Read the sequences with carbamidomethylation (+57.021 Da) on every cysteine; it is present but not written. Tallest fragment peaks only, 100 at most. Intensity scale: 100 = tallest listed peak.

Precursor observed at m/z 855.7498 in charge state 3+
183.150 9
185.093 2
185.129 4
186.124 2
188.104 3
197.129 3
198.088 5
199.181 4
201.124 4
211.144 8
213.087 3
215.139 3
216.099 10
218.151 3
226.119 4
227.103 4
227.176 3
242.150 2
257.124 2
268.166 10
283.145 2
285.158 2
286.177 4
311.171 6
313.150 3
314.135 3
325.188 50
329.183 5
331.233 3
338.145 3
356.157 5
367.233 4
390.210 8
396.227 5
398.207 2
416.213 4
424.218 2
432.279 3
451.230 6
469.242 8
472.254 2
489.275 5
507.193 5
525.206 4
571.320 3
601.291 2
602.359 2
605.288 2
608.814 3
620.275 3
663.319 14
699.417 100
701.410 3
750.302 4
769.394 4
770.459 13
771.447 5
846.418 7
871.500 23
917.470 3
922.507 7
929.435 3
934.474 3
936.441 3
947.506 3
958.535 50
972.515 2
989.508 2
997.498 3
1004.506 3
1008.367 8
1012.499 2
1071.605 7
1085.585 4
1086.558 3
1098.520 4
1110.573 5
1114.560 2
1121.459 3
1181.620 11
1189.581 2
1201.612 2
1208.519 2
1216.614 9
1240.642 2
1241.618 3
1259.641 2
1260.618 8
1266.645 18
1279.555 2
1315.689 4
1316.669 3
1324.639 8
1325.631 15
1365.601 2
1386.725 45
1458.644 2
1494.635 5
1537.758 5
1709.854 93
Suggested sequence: NTISAPDTFSSDEEISTAPLVTNR
Confidence: secure, 99%
Monoisotopic mass: 2564.2242 Da
Mass error: +1.3 ppm
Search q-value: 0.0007
Precursor neutral mass: 2564.228 Da
Order not fixed by the main ion series: N1-T2, A5-E13, T22-R24
Explained peaks: {"390.210": "y3", "489.275": "y4", "602.359": "y5", "699.417": "y6", "770.459": "y7", "871.500": "y8", "958.535": "y9", "1071.605": "y10", "216.099": "b2", "329.183": "b3", "416.213": "b4", "1365.601": "b13", "1494.635": "b14", "472.254": "y4-NH3", "198.088": "b2-H2O", "311.171": "b3-H2O", "398.207": "b4-H2O", "469.242": "b5-H2O", "929.435": "b9-H2O", "188.104": "a2", "314.135": "internal PDT"}

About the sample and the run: Sampled organism(s): Danio rerio. Sample details: material: regenerating mandible tissue. The proteins were cleaved with trypsin. Tandem mass spectra were obtained on Q Exactive HF. Peaks come from MaxQuant's processed lists, in which most multiply charged fragments are given as 1+.